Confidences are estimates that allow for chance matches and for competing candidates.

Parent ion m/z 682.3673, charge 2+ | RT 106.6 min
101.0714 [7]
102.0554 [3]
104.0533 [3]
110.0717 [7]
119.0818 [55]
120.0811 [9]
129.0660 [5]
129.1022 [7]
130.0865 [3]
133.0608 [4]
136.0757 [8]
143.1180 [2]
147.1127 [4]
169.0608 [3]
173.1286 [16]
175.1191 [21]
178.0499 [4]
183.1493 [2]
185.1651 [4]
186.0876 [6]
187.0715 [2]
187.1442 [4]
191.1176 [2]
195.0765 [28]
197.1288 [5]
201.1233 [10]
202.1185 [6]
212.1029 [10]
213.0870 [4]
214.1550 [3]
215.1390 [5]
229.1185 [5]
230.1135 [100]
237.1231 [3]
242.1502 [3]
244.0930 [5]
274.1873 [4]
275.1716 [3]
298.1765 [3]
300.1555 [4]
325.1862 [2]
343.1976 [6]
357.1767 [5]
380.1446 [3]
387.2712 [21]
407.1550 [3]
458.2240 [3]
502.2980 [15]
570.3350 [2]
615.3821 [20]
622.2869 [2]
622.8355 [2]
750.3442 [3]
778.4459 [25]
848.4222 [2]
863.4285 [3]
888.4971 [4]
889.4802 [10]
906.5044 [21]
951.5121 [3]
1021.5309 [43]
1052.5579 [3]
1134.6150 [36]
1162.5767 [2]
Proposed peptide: TQIDQYIDLVR
ID confidence: 99%
Monoisotopic mass: 1362.7143 Da | Share of listed intensity explained: 65% | Backbone bonds with an ion: 9 of 10 | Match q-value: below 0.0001 | Protein match: Reticulon (rtn3, A0A8P4G0V0) | Location: 1079-1089 | Order taken from the database: T1-Q2
Fragment matches: imm(Q) = 101.0714, imm(Y) = 136.0757, y1 = 175.1191, int ID-CO = 201.1233, a2 = 202.1185, b2-H2O = 212.1029, b2-NH3 = 213.0870, int QI-CO = 214.1550, int ID = 229.1185, b2 = 230.1135, int QI = 242.1502, int DQ = 244.0930, y2 = 274.1873, b3-H2O = 325.1862, b3 = 343.1976, int QID = 357.1767, y3 = 387.2712, int DQY = 407.1550, b4 = 458.2240, y4 = 502.2980, y5 = 615.3821, y10-H2O++ = 622.8355, y6 = 778.4459, y7-H2O = 888.4971, y7-NH3 = 889.4802, y7 = 906.5044, y8 = 1021.5309, y9 = 1134.6150

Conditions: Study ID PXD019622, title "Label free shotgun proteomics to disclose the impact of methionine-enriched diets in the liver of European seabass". The sample is from Dicentrarchus labrax. Recorded for this sample: material: liver; time: 85 days of feeding. The protein sample was treated with trypsin for digestion. Spectrometer: Q Exactive.